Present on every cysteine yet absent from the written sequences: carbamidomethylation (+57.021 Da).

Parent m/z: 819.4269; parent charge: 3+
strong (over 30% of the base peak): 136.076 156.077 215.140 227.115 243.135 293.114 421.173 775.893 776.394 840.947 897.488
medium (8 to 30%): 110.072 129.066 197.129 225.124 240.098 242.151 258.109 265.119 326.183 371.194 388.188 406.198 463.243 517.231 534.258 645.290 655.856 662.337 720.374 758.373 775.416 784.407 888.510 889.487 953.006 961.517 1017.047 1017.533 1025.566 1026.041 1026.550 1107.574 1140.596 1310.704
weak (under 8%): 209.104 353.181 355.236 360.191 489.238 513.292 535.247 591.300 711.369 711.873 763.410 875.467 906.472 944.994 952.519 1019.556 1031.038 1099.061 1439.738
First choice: EIYEQLLQEGIDHLLAQHVAH - 99%
Modified residues: none | Theoretical neutral mass: 2455.2496 Da | Precursor mass error: +3.8 ppm | Explained intensity: 90% | From protein: Glutamate--cysteine ligase catalytic subunit (GCLC, P48506) | Protein positions: 353-373 | Organism: Homo sapiens | Precursor neutral mass: 2455.259 Da | Order not shown by the fragments: E1-I2, G10-I11
Fragment annotation:
  156.077 y1 +H
  227.115 y2 +A
  326.183 y3 +V
  463.243 y4 +H
  591.300 y5 +Q
  662.337 y6 +A
  775.416 y7 +L
  888.510 y8 +L
  1025.566 y9 +H
  513.292 y9 2+
  1140.596 y10 +D
  1310.704 y12 +GI
  655.856 y12 2+
  1439.738 y13 +E
  720.374 y13 2+
  784.407 y14 2+ +Q
  840.947 y15 2+ +L
  897.488 y16 2+ +L
  961.517 y17 2+ +Q
  1026.041 y18 2+ +E
  1107.574 y19 2+ +Y
  243.135 b2 +EI
  406.198 b3 +Y
  535.247 b4 +E
  776.394 b6 +QL
  1017.533 b8 +LQ
  209.104 y2-H2O
  711.369 y13-H2O 2+
  952.519 y17-H2O 2+
  953.006 y17-NH3 2+
  1017.047 y18-H2O 2+
  1099.061 y19-NH3 2+
  225.124 b2-H2O
  388.188 b3-H2O
  517.231 b4-H2O
  645.290 b5-H2O
  758.373 b6-H2O
  215.140 a2
  240.098 int. EQ-H2O
  242.151 int. QL
  258.109 int. EQ
  265.119 int. YE-CO
  293.114 int. YE
  353.181 int. EQL-H2O
  355.236 int. QLL
  371.194 int. EQL
  421.173 int. YEQ
  534.258 int. IYEQ
  110.072 immonium H
  136.076 immonium Y
  711.873 y13-H2O 2+ 13C
  1026.550 y18 2+ 13C

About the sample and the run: The sample originates from Homo sapiens. Fragmentation was carried out by HCD.